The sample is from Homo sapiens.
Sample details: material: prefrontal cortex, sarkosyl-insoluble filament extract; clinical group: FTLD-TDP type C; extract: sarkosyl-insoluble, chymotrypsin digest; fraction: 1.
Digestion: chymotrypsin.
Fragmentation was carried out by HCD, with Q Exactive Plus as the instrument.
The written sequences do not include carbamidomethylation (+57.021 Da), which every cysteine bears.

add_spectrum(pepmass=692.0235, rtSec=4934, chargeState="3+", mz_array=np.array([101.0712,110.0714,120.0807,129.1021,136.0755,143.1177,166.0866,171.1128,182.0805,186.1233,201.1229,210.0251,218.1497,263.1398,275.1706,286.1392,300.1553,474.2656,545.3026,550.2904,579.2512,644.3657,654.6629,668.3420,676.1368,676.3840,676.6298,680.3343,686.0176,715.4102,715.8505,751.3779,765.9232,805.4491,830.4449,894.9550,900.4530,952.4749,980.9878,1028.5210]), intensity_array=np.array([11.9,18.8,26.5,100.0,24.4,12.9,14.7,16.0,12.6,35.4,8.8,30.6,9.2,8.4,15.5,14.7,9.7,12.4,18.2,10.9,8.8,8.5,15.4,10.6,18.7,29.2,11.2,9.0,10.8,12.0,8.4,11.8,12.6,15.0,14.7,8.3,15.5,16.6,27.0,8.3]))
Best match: LGDEETVRKAMEAVAAQGKA
How sure: 0.99
Modified residues: none | Elemental formula: C86H148N26O31S | Intensity explained: 38% | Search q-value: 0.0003 | Measured neutral mass: 2073.049 Da | Cleavage: one end was not made by the enzyme
Marked peaks: y2 at 218.1497, y3 at 275.1706, y5 at 474.2656, y6 at 545.3026, y7 at 644.3657, y8 at 715.4102, y15++ at 765.9232, y16++ at 830.4449, y18++ at 952.4749, y19++ at 980.9878, b2 at 171.1128, b3 at 286.1392, b10++ at 550.2904, b12++ at 680.3343, b13++ at 715.8505, y2-NH3 at 201.1229, a2 at 143.1177, precursor-H2O+++ at 686.0176, internal EAV at 300.1553, imm(Q) at 101.0712